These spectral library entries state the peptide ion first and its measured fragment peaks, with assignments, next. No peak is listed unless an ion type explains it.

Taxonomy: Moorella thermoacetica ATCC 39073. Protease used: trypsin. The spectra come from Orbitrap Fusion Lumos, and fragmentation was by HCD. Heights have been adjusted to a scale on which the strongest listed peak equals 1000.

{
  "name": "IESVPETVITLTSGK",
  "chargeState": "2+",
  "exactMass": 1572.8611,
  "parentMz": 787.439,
  "mz": [129.102, 197.129, 199.072, 199.108, 204.134, 215.139, 217.081, 227.104, 243.134, 291.166, 310.140, 312.155, 328.151, 330.166, 392.215, 401.240, 411.225, 427.219, 505.299, 540.304, 564.319, 573.325, 606.346, 641.354, 719.430, 818.501, 919.547, 1030.573, 1048.587, 1127.636, 1145.642, 1244.700, 1331.749],
  "intensity": [25, 20, 32, 52, 23, 253, 22, 89, 485, 46, 50, 623, 92, 349, 82, 56, 89, 123, 74, 102, 62, 131, 195, 68, 156, 68, 149, 24, 62, 67, 1000, 22, 102],
  "ann": ["y1-H2O", "internal-VP", "internal-ES-H2O", "internal-PE-CO", "y2", "a2", "internal-ES", "internal-PE", "b2", "y3", "internal-PET-H2O", "b3-H2O", "internal-PET", "b3", "y4", "y8-NH3++", "b4-H2O", "internal-VPET", "y5", "internal-PETVI", "y11-H2O++", "y11++", "y6", "internal-PETVIT", "y7", "y8", "y9", "y10-H2O", "y10", "y11-H2O", "y11", "y12", "y13"]
}
ID confidence: 0.99

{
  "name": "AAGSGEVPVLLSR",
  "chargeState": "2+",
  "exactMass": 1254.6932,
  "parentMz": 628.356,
  "mz": [143.082, 175.119, 200.103, 262.151, 274.104, 287.135, 331.124, 342.724, 375.236, 455.186, 473.202, 488.322, 554.253, 572.271, 684.441, 783.509, 912.555, 969.573, 1056.607, 1113.626],
  "intensity": [69, 151, 59, 37, 33, 49, 36, 44, 41, 55, 35, 47, 39, 37, 1000, 202, 90, 223, 80, 191],
  "ann": ["b2", "y1", "b3", "y2", "internal-SGE", "b4", "internal-GSGE", "y6++", "y3", "b6-H2O", "b6", "y4", "b7-H2O", "b7", "y6", "y7", "y8", "y9", "y10", "y11"]
}
ID confidence: 0.99